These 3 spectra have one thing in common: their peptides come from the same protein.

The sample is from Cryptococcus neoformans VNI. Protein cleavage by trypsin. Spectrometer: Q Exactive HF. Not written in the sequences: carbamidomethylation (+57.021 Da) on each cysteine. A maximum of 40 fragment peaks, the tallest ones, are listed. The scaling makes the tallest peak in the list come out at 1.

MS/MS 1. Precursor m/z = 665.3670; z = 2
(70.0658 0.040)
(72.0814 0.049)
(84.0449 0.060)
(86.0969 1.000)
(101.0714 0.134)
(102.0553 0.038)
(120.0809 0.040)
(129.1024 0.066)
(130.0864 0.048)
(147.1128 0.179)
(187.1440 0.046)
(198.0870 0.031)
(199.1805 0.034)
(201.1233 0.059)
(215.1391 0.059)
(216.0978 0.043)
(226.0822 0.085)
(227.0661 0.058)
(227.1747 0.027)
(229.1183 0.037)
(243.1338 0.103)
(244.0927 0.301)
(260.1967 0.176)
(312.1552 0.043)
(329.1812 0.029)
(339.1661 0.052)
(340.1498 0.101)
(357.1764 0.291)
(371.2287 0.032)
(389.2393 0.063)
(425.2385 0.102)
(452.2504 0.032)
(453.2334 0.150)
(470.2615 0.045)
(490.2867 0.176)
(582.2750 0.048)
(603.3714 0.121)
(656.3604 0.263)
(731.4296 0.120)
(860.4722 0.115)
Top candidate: QDLLEQLTELK [high, 99%]
Ions assigned:
* 147.1128 = y1
* 260.1967 = y2
* 389.2393 = y3
* 490.2867 = y4
* 603.3714 = y5
* 731.4296 = y6
* 860.4722 = y7
* 244.0927 = b2
* 357.1764 = b3
* 470.2615 = b4
* 129.1024 = y1-H2O
* 130.0864 = y1-NH3
* 371.2287 = y3-H2O
* 226.0822 = b2-H2O
* 227.0661 = b2-NH3
* 339.1661 = b3-H2O
* 340.1498 = b3-NH3
* 452.2504 = b4-H2O
* 453.2334 = b4-NH3
* 582.2750 = b5-NH3
* 101.0714 = a1
* 216.0978 = a2
* 329.1812 = a3
* 656.3604 = parent-H2O++
* 187.1440 = int LT-CO
* 199.1805 = int LL-CO
* 201.1233 = int DL-CO
* 215.1391 = int LT
* 227.1747 = int LL
* 229.1183 = int DL
* 243.1338 = int LE
* 84.0449 = Imm-E-H2O
* 86.0969 = Imm-L/I
* 102.0553 = Imm-E

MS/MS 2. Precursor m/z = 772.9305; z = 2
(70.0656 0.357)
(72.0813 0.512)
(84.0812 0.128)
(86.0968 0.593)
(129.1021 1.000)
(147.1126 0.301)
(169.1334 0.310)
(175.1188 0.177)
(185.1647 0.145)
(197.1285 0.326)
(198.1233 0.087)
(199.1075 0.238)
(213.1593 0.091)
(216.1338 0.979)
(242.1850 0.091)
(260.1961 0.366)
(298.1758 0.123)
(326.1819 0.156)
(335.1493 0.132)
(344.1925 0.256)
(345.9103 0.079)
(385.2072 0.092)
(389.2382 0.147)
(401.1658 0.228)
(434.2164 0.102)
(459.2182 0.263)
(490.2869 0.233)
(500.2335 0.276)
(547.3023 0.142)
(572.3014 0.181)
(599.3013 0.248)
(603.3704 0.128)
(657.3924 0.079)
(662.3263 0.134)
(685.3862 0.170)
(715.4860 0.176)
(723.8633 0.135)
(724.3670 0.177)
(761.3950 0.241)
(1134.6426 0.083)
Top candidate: SKQDLLEQLTELK [high, 99%]
Ions assigned:
* 147.1126 = y1
* 260.1961 = y2
* 389.2382 = y3
* 490.2869 = y4
* 603.3704 = y5
* 216.1338 = b2
* 344.1925 = b3
* 459.2182 = b4
* 572.3014 = b5
* 685.3862 = b6
* 129.1021 = y1-H2O
* 242.1850 = y2-H2O
* 198.1233 = b2-H2O
* 199.1075 = b2-NH3
* 326.1819 = b3-H2O
* 657.3924 = a6
* 84.0812 = Imm-K-NH3
* 86.0968 = Imm-L/I
Probably mixed in: VPTSDVSVVDLVCR, charge 2, m/z 773.40; its peaks: y1 175.1188, b2 197.1285, b3 298.1758, y2 335.1493, b4 385.2072, y3 434.2164, b5 500.2335, y4 547.3023, b6 599.3013, y5 662.3263, y6 761.3950

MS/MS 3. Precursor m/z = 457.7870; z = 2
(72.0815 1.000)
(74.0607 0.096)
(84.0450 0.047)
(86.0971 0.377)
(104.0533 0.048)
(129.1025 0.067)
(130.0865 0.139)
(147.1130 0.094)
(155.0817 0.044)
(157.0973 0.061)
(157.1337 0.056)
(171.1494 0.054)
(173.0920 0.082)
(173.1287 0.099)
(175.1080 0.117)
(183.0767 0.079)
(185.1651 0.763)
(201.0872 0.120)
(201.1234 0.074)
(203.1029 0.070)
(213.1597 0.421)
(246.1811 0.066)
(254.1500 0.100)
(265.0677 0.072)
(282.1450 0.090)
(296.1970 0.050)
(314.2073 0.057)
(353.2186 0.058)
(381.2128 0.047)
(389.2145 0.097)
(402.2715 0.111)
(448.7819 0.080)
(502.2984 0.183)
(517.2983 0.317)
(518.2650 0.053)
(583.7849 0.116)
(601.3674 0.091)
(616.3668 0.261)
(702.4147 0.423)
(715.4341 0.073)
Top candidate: VLTVINQK [high, 99%]
Ions assigned:
* 147.1130 = y1
* 389.2145 = y3
* 502.2984 = y4
* 601.3674 = y5
* 702.4147 = y6
* 213.1597 = b2
* 314.2073 = b3
* 129.1025 = y1-H2O
* 130.0865 = y1-NH3
* 296.1970 = b3-H2O
* 185.1651 = a2
* 448.7819 = parent-H2O++
* 173.1287 = int TV-CO
* 201.1234 = int TV
* 72.0815 = Imm-V
* 74.0607 = Imm-T
* 84.0450 = Imm-Q-NH3
* 86.0971 = Imm-L/I

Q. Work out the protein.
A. Large subunit ribosomal protein L29 (CNAG_00771, J9VF13).

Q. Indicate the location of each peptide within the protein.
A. SKQDLLEQLTELK (17-29), QDLLEQLTELK (19-29), VLTVINQK (61-68).

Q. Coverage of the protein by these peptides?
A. Of 127 residues, they cover 21 (17%).